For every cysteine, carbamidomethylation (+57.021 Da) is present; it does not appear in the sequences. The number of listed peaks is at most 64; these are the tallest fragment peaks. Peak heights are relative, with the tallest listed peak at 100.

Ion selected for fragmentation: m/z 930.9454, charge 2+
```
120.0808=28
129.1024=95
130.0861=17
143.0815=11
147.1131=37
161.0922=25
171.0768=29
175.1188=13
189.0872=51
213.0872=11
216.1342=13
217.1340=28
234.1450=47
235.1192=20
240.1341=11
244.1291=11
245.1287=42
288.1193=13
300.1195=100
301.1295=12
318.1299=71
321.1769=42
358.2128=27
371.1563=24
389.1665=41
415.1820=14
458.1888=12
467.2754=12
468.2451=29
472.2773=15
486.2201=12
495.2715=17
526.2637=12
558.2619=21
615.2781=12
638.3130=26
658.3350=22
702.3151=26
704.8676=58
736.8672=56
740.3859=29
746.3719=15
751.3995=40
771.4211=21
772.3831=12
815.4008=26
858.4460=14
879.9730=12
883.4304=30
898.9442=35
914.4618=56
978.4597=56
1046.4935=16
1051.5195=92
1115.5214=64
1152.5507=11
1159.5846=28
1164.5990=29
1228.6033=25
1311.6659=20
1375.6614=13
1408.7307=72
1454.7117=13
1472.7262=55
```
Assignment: TSEAPFLHYLSM[+15.9949]FSSK
ID confidence: 0.99
Modifications: oxidation on M12
Calculated monoisotopic mass: 1859.8764 Da
Precursor mass error: -0.1 ppm
Backbone bonds with an ion: 14 of 15
Protein: Coronin-1A (CORO1A, P31146)
Taxon: Homo sapiens
Precursor neutral mass: 1859.876 Da
Order taken from the database: T1-S2
Peaks accounted for: [(120.0808, "Imm-F"), (129.1024, "y1-H2O"), (130.0861, "y1-NH3"), (147.1131, "y1"), (161.0922, "a2"), (171.0768, "b2-H2O"), (189.0872, "b2"), (216.1342, "y2-H2O"), (217.1340, "int PF-CO"), (234.1450, "y2"), (245.1287, "int PF"), (288.1193, "int SEA"), (300.1195, "b3-H2O"), (301.1295, "int HY"), (318.1299, "b3"), (321.1769, "y3"), (358.2128, "int PFL"), (371.1563, "b4-H2O"), (389.1665, "b4"), (468.2451, "y4"), (486.2201, "b5"), (495.2715, "int PFLH"), (526.2637, "y9-CH4SO++"), (558.2619, "y9++"), (615.2781, "y5"), (638.3130, "y6-CH4SO"), (658.3350, "int PFLHY"), (702.3151, "y6"), (704.8676, "y12-CH4SO++"), (736.8672, "y12++"), (740.3859, "y13-CH4SO++"), (746.3719, "b7"), (751.3995, "y7-CH4SO"), (771.4211, "int PFLHYL"), (772.3831, "y13++"), (815.4008, "y7"), (883.4304, "b8"), (898.9442, "precursor-CH4SO++"), (914.4618, "y8-CH4SO"), (978.4597, "y8"), (1046.4935, "b9"), (1051.5195, "y9-CH4SO"), (1115.5214, "y9"), (1159.5846, "b10"), (1164.5990, "y10-CH4SO"), (1228.6033, "y10"), (1311.6659, "y11-CH4SO"), (1375.6614, "y11"), (1408.7307, "y12-CH4SO"), (1454.7117, "y12-H2O"), (1472.7262, "y12")]

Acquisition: Source species: Homo sapiens. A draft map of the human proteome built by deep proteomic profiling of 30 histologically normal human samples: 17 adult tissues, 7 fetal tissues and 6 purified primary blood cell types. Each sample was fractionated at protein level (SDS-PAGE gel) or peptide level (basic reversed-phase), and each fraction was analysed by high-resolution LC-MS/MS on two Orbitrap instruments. Sample details: clinical group: histologically normal; time: adult; material: natural killer cells; extract: basic reversed-phase peptide fractionation; method: basic reversed-phase fractionation, LTQ Orbitrap Elite; fraction: 03. The experiment used HCD for fragmentation.